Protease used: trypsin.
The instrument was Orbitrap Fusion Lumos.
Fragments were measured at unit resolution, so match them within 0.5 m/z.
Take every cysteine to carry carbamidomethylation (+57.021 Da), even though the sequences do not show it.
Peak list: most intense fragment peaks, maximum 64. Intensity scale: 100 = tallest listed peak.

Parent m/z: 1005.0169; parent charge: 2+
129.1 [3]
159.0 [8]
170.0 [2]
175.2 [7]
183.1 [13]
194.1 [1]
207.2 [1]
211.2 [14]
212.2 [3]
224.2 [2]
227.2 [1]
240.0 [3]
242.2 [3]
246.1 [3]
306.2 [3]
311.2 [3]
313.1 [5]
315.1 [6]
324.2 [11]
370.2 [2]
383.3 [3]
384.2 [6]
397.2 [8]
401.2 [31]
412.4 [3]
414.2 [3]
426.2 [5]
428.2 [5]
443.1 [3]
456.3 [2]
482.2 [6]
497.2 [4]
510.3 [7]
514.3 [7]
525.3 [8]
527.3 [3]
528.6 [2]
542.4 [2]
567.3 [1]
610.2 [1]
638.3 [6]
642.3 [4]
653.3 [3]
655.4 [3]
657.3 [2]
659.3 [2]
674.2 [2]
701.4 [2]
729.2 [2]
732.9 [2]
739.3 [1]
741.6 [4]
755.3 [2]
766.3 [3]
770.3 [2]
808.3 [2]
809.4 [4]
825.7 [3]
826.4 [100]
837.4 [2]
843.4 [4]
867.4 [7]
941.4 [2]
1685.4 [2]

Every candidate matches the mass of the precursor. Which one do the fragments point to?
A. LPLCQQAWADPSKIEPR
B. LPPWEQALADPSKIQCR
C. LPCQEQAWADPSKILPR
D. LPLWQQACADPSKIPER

Best fit: D
b and y ions matched: 11 for A, 2 for B, 2 for C and 15 for D.

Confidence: almost certain, 99%
Fragment annotation: 159.0 W immonium, 175.2 y1, 183.1 a2, 211.2 b2, 306.2 b3-H2O, 324.2 b3, 383.3 y3-H2O, 384.2 y3-NH3, 401.2 y3, 482.2 a4, 497.2 y4-NH3, 510.3 b4, 514.3 y4, 638.3 b5, 642.3 y5, 766.3 b6, 826.4 y7, 837.4 b7, 843.4 y14^2, 941.4 y8